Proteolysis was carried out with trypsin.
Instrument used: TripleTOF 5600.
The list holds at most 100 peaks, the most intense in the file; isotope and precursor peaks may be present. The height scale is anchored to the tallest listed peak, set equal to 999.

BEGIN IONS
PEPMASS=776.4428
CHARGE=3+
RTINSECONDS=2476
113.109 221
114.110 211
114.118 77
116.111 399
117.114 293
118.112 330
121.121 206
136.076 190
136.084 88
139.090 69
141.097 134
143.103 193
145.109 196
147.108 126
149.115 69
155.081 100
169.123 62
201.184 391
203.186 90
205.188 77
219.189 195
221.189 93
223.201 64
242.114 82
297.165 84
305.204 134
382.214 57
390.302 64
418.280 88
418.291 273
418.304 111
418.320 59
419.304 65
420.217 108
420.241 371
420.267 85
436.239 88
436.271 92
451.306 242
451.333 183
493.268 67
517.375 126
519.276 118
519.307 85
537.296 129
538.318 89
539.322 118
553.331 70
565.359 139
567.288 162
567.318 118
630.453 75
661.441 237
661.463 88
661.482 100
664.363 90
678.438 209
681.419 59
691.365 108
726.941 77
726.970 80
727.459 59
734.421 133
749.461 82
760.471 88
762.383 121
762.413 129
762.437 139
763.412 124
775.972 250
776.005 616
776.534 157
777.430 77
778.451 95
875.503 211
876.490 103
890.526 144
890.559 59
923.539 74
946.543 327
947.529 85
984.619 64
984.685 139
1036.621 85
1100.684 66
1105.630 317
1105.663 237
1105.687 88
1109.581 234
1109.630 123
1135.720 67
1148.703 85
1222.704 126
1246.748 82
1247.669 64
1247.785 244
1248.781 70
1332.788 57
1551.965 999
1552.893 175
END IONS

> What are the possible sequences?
{"[iTRAQ8plex]-MTPGAIAYIPGSSVINK[iTRAQ8plex]": 0.99}

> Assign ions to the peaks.
y1 451.306; y2 565.359; y3 678.438; y8 1105.663; y8^2 553.331; y11^2 726.941; b1 436.239; b2 537.296; b4 691.365; b5 762.413; b6 875.503; b7 946.543; b8 1109.581; b9 1222.704; y3-NH3 661.441; y4-NH3 760.471; b2-H2O 519.276; a5 734.421; internal PGS 242.114; Y immonium 136.076; tag reporter 113.109; tag reporter 114.110; tag reporter 114.118; tag reporter 116.111; tag reporter 117.114; tag reporter 118.112; tag reporter 121.121; b5 M+1 763.412

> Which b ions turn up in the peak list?
b1, b2, b4, b5, b6, b7, b8 and b9.

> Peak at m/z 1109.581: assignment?
That's b8 at m/z 1109.581, in other words the first 8 residues (MTPGAIAY), charge 1+.

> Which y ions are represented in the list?
y1, y2, y3, y8 and y11.

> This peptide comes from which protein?
Pyruvate synthase subunit PorD (porD, A0A097QRR9), residues 21 to 37.